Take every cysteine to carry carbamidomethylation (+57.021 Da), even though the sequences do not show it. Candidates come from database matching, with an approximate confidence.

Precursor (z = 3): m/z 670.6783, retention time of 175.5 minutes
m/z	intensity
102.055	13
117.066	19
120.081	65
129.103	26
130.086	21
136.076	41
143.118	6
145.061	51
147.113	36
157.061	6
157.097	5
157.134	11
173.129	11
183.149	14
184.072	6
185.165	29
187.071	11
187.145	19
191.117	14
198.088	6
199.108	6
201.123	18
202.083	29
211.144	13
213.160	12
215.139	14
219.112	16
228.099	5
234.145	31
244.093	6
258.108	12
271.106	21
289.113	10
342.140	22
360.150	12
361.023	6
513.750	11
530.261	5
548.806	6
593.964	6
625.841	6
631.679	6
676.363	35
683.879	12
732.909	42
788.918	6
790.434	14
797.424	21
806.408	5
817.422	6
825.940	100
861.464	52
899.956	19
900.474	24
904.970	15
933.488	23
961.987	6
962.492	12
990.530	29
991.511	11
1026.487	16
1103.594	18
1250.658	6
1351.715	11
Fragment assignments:
102.055 E immonium
117.066 a2
120.081 F immonium
129.103 y1-H2O
130.086 y1-NH3
145.061 b2
147.113 y1
184.072 b3-H2O
187.071 int(GE)
187.145 int(IT-CO)
202.083 b3
215.139 int(IT)
234.145 y2
258.108 int(AGE)
271.106 b4-H2O
289.113 b4
342.140 b5-H2O
360.150 b5
625.841 y11^2
676.363 y12^2
732.909 y13^2
788.918 y14-NH3^2
790.434 y7
797.424 y14^2
817.422 y15-NH3^2
825.940 y15^2
861.464 y8
904.970 y17^2
933.488 y18^2
961.987 y19^2
962.492 y19^2 M+1
990.530 y9
1103.594 y10
1250.658 y11
1351.715 y12
Best match: SGGSAGEITFLEALARSESK
Match confidence: 0.99
Chemical formula: C85H140N24O32
Monoisotopic mass: 2009.0065 Da
Error: +3.2 ppm
Intensity explained: 70%
Backbone bonds with an ion: 15 of 19
Source protein: Sentrin-specific protease 6 (SENP6, Q9GZR1)
Protein's organism: Homo sapiens

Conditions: Derived from Homo sapiens. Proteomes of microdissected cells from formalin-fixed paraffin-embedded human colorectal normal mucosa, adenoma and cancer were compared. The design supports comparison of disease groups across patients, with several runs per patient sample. Experimental condition: material: colorectal tissue, microdissected cells (FFPE); clinical group: cancer. The digesting enzyme was trypsin. Which fragmentation method? HCD.